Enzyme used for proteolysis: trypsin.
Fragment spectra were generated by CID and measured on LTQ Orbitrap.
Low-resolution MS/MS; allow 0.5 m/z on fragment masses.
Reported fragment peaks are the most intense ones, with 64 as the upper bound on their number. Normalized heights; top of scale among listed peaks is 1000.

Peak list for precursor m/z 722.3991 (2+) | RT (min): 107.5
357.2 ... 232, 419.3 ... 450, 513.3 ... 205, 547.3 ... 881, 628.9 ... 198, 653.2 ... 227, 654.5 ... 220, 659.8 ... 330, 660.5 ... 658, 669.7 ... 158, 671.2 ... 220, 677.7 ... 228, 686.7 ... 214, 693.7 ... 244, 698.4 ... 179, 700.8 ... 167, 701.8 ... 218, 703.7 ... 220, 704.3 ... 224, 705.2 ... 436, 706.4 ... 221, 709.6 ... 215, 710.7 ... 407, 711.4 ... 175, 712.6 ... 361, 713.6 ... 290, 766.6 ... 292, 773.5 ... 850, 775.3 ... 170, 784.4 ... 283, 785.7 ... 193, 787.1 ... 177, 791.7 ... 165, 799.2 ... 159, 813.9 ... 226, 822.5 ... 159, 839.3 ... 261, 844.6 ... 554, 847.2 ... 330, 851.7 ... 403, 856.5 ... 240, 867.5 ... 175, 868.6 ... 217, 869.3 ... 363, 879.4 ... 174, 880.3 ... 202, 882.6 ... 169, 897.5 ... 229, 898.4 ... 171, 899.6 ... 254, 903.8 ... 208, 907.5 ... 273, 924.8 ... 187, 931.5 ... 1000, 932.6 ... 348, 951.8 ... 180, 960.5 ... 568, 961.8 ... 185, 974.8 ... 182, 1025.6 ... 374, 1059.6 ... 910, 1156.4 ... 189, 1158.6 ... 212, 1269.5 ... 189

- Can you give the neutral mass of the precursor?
  Taking the proton mass 1.00728 off the m/z and then multiplying by 2 gives 1442.784 Da.

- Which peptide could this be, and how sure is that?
  1. GPMVQSALLQMLR, probability 0.90

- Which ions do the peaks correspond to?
  y3 (419.3); y4 (547.3); y5 (660.5); y6 (773.5); y7 (844.6); y8 (931.5); y9 (1059.6); y10 (1158.6); b5 (513.3); b8 (784.4); b9 (897.5); b10 (1025.6); b12 (1269.5); a4 (357.2); y8 isotope (932.6)

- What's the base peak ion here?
  It is y8 at m/z 931.5: the last 8 residues (SALLQMLR), charge 1+.

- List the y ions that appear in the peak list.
  y3, y4, y5, y6, y7, y8, y9 and y10.